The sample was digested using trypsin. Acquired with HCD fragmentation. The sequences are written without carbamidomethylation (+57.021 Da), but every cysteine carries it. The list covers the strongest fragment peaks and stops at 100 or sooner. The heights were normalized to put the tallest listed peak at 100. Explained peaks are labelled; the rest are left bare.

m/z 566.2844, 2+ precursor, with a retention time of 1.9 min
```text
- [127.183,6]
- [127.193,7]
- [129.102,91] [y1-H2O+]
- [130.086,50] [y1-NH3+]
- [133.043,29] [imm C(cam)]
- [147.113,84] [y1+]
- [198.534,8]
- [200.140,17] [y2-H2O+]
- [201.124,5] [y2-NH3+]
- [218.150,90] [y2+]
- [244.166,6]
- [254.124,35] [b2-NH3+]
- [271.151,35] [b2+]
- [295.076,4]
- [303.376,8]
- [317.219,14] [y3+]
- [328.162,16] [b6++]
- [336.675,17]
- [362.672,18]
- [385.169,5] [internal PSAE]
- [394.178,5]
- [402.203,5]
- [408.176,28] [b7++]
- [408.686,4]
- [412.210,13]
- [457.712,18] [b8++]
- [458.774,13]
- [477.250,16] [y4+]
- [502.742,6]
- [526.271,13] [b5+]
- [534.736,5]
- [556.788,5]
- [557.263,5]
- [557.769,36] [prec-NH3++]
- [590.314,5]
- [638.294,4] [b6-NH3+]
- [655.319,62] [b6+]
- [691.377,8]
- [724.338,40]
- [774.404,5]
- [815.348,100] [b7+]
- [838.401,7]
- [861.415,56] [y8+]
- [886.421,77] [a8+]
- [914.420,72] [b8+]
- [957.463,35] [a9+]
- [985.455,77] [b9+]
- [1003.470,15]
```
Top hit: NRPSAECVAK
Match confidence: near certain, 99%
Modified residues: only the fixed ones; Chemical formula: C45H78N16O16S; Calculated monoisotopic mass: 1130.5502 Da; Mass error: +3.5 ppm